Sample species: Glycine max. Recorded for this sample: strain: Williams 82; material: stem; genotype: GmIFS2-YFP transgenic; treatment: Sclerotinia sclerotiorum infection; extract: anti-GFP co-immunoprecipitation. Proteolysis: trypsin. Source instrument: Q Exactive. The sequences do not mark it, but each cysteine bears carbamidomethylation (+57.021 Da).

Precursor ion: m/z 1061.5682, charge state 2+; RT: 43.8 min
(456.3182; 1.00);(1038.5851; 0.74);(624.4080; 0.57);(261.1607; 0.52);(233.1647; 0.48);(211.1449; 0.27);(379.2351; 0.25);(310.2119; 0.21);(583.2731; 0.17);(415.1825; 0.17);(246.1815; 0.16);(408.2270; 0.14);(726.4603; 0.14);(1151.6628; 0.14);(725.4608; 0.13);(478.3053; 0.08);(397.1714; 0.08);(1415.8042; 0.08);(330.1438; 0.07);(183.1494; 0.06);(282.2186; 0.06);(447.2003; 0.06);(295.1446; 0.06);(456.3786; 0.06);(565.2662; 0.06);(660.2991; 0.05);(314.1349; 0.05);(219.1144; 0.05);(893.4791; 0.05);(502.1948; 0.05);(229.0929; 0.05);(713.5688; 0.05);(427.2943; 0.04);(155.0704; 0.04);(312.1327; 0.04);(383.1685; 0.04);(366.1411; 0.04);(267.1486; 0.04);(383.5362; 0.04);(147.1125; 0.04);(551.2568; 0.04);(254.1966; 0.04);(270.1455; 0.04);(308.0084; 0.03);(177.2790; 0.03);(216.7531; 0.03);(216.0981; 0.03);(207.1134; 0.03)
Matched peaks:
147.1125	y1+
246.1815	y2+
456.3182	y4+
624.4080	y6+
725.4608	y7+
1038.5851	y10+
1151.6628	y11+
1415.8042	y13+
261.1607	b2+
408.2270	b3+
233.1647	a2+
183.1494	int. LP-CO
211.1449	int. LP
216.0981	int. NT
219.1144	int. FA
229.0929	int. NN
267.1486	int. FF-CO
270.1455	int. TPA
295.1446	int. FF
310.2119	int. PLV
312.1327	int. NNT-H2O
314.1349	int. PSE
330.1438	int. NNT
379.2351	int. PAPL
415.1825	int. PSET
447.2003	int. FANN
478.3053	int. PAPLV
583.2731	int. PSETPA
Call: IFFANNTYLPSETPAPLVK (confidence 99%)
Elemental formula: C101H152N22O28
Calculated mass: 2121.1146 Da
Precursor mass error: +3.4 ppm
Order taken from the database: I1-F2, A4-N6, T7-Y8, P10-E12, P14-A15, P16-L17